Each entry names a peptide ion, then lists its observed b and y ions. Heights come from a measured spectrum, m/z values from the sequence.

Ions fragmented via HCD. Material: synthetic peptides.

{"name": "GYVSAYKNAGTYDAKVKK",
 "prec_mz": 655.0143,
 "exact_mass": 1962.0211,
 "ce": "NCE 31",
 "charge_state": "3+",
 "mass_to_charge": [147.113,221.092,275.208,287.208,320.160,344.721,374.276,407.193,426.253,476.777,478.230,502.371,505.287,540.806,573.408,597.828,641.293,661.875,688.435,743.407,778.925,822.441,844.918,851.499,871.975,883.431,908.965,952.546,954.468,1009.568,1080.605,1112.537,1194.648,1322.743],
 "I": [16,87,19,5,21,2,11,6,8,4,5,5,3,2,19,5,3,21,18,21,23,100,2,16,37,3,1,6,3,13,7,2,17,3],
 "ion": ["y1","b2","y2","y5++","b3","y6++","y3","b4","y7++","y8++","b5","y4","y9++","y10++","y5","y11++","b6","y12++","y6","y13++","y14++","y15++","b16++","y7","y16++","b8","b17++","y8","b9","y9","y10","b11","y11","y12"]}

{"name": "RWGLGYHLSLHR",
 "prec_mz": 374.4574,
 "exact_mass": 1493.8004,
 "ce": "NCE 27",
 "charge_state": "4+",
 "mass_to_charge": [156.593,175.119,254.817,309.172,312.178,313.193,328.179,328.512,343.188,365.873,381.722,400.209,425.262,435.722,463.254,491.764,492.264,512.294,513.293,535.780,548.307,570.315,576.817,625.378,733.378,762.437],
 "I": [3,16,10,4,15,4,8,3,4,2,54,100,8,5,9,63,31,45,18,5,7,15,4,40,6,9],
 "ion": ["y2++","y1","y6+++","y7+++","y2","y5++","y8+++","b8+++","b2","y9+++","y6++","b3","y3","b7++","y7++","y8++","b8++","y4","b4","b9++","y9++","b5","y10++","y5","b6","y6"]}

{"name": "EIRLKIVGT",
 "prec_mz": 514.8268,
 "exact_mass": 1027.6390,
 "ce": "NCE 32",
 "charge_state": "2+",
 "mass_to_charge": [120.066,177.087,243.134,276.155,377.253,389.239,399.235,426.787,450.305,455.298,512.319,517.334,630.419,640.414,753.498,786.520,852.567,909.588],
 "I": [21,34,2,16,32,3,12,53,36,19,9,3,3,100,96,6,37,7],
 "ion": ["y1","y2","b2","y3","b6++","y4","b3","b7++","y8++","b8++","b4","y5","y6","b5","b6","y7","b7","b8"]}

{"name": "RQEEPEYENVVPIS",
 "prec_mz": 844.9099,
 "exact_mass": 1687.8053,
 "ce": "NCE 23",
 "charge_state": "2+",
 "mass_to_charge": [219.134,316.187,415.255,531.230,543.252,588.252,637.786,687.320,735.847,769.348,792.389,932.411,1061.453,1175.496,1274.565,1373.633],
 "I": [1,100,9,2,4,17,42,17,5,1,3,2,2,4,8,63],
 "ion": ["y2","y3","y4","b8++","b4","b9++","b10++","b11++","b12++","b6","b13++","b7","b8","b9","b10","b11"]}

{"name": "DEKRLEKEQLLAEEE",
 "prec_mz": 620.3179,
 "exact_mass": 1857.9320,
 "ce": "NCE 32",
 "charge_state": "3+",
 "mass_to_charge": [148.060,245.077,277.103,406.146,450.251,477.183,514.772,529.273,578.801,635.344,642.357,691.886,727.404,771.400,791.925,856.447,899.495,1028.537,1156.596],
 "I": [100,5,11,2,3,1,3,4,14,31,3,31,26,10,26,13,3,3,1],
 "ion": ["y1","b2","y2","y3","b7++","y4","b8++","b4","b9++","b10++","b5","b11++","b12++","b6","b13++","b14++","b7","b8","b9"]}

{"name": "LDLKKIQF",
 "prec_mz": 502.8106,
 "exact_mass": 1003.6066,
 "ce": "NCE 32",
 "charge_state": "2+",
 "mass_to_charge": [166.086,229.118,294.145,332.213,342.202,388.755,407.229,420.271,446.269,470.297,535.324,598.392,663.419,776.503,839.535,891.530],
 "I": [64,60,15,5,8,100,4,6,60,4,45,26,62,39,6,28],
 "ion": ["y1","b2","y2","y5++","b3","y6++","y3","b7++","y7++","b4","y4","b5","y5","y6","b7","y7"]}

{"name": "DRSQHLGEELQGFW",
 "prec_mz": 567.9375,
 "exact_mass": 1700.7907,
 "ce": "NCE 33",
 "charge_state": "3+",
 "mass_to_charge": [205.097,272.135,312.646,352.166,369.188,397.699,409.187,462.220,487.226,526.741,583.283,624.285,647.313,675.823,737.369,749.358,794.390,923.433,1052.476,1165.560],
 "I": [85,1,6,12,6,6,1,22,6,100,38,14,31,59,11,5,2,3,5,4],
 "ion": ["y1","b2","b5++","y2","b6++","b7++","y3","b8++","b4","b9++","b10++","b5","b11++","b12++","b6","b13++","b7","b8","b9","b10"]}

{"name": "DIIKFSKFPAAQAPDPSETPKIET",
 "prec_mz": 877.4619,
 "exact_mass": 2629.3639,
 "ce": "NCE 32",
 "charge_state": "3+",
 "mass_to_charge": [120.066,229.118,249.108,342.202,362.192,470.297,490.287,501.261,538.811,558.775,574.329,587.340,607.301,609.848,642.820,673.877,688.388,704.398,709.396,815.435,817.430,826.412,832.493,899.947,904.462,971.999,979.561,1001.515,1022.523,1081.044,1116.542,1145.092,1147.651,1213.595,1218.688,1284.632,1346.747,1417.784],
 "I": [8,100,5,30,5,8,11,41,10,2,4,93,25,8,9,11,25,15,25,15,7,4,8,2,10,3,19,83,5,3,7,3,4,43,7,8,5,8],
 "ion": ["y1","b2","y2","b3","y3","b4","y4","y9++","b9++","y10++","b10++","y5","y11++","b11++","y12++","b12++","y6","b6","b13++","b15++","y7","y16++","b7","y17++","y8","b18++","b8","y9","b19++","y20++","y10","y21++","b10","y11","b11","y12","b12","b13"]}

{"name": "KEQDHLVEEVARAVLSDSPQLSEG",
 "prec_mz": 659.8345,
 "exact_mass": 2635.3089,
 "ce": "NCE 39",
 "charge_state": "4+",
 "mass_to_charge": [205.082,258.145,292.114,319.648,376.190,386.203,405.198,425.725,490.246,501.230,502.595,535.618,554.767,573.313,602.323,604.301,638.289,640.666,669.676,717.870,751.373,753.389,782.408,802.923,850.442,859.465,902.981,960.495,979.484,1004.011,1052.537,1116.566],
 "I": [20,6,30,30,39,6,6,21,31,34,14,17,18,15,4,7,55,21,7,11,39,31,4,69,24,52,23,100,7,75,8,7],
 "ion": ["y2","b2","y3","b5++","b6++","b3","y4","b7++","b8++","b4","b13+++","b14+++","b9++","b15+++","b16+++","b10++","b5","b17+++","b18+++","b12++","b6","b13++","b21+++","b14++","b7","b15++","b16++","b17++","b8","b18++","b19++","b20++"]}

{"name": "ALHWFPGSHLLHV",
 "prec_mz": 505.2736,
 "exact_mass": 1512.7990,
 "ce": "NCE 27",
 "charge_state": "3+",
 "mass_to_charge": [118.086,185.128,255.145,309.690,322.187,353.206,368.229,376.698,405.208,430.243,481.313,503.777,508.267,517.254,573.796,596.817,618.372,630.338,655.335,665.346,698.867,705.404,762.426,809.409,859.478,896.441,1006.547,1259.668],
 "I": [21,10,31,31,86,10,14,3,14,100,24,45,24,28,28,38,14,28,28,41,17,7,14,7,59,7,7,3],
 "ion": ["y1","b2","y2","y5++","b3","y6++","y3","b6++","b7++","y8++","y4","y9++","b4","b9++","b10++","y10++","y5","b11++","b5","y11++","b12++","y6","y7","b7","y8","b8","y9","b11"]}

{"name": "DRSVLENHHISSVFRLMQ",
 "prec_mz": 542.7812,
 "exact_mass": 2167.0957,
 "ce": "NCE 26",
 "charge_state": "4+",
 "mass_to_charge": [147.076,278.117,347.689,391.201,397.223,401.207,430.218,458.236,459.229,476.236,484.255,490.254,492.251,544.765,547.302,570.963,571.320,593.308,601.307,609.327,631.003,644.823,674.683,677.856,688.339,694.370,700.362,734.878,737.873,793.439,799.399,880.471,946.000,951.464,967.503],
 "I": [44,8,6,2,4,3,27,9,15,2,2,2,3,36,13,2,5,20,15,2,41,12,100,3,26,53,4,3,6,6,4,8,1,4,3],
 "ion": ["y1","y2","y5++","y3","y6++","b10+++","b11+++","b4","b12+++","b8++","y8++","y12+++","b13+++","b9++","y4","y14+++","b5","b15+++","b10++","y10++","b16+++","b11++","b17+++","y11++","b12++","y5","b6","y12++","b13++","y6","y13++","y7","b16++","b8","y8"]}

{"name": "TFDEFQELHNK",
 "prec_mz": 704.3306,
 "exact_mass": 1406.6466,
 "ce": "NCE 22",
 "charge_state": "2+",
 "mass_to_charge": [147.113,249.123,261.156,364.150,398.215,458.238,493.193,511.299,522.759,580.273,631.278,640.261,640.341,653.807,768.400,897.362,915.468,1010.447,1044.511,1147.505,1159.538,1261.548],
 "I": [11,58,58,43,53,1,31,30,19,100,3,7,32,37,42,10,52,13,27,28,93,9],
 "ion": ["y1","b2","y2","b3","y3","y7++","b4","y4","y8++","y9++","b10++","b5","y5","y10++","y6","b7","y7","b8","y8","b9","y9","b10"]}